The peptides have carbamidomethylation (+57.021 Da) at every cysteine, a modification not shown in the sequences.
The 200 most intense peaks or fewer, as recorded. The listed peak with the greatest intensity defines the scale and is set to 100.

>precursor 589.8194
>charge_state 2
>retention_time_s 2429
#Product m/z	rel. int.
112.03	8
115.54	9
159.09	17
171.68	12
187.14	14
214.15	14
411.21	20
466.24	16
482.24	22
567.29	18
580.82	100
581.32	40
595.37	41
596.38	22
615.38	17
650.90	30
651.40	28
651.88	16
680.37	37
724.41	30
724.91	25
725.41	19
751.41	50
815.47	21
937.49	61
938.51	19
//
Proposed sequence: QLWALTFGSR, probability 0.99
Mods: none
Elemental formula: C55H83N15O14
Intensity explained: 56%
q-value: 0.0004
Taxon: Ferrimicrobium acidiphilum
Order taken from the database: Q1-L2, F7-R10
Interpreted peaks:
ion	m/z
imm(W)	159.09
a2	214.15
b3-17	411.21
y4	466.24
b4-17	482.24
y5	567.29
precursor-18^2	580.82
precursor-18^2+i	581.32
y6	680.37
y7	751.41
y8	937.49

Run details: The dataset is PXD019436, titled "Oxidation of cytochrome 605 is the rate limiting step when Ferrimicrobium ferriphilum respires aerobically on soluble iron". Sample organism: Ferrimicrobium acidiphilum DSM 19497. Sample conditions: strain: DSM 19497; material: cells. Digestion of the proteins employed trypsin. Peptides were fragmented with HCD and the spectra were recorded on Orbitrap Fusion.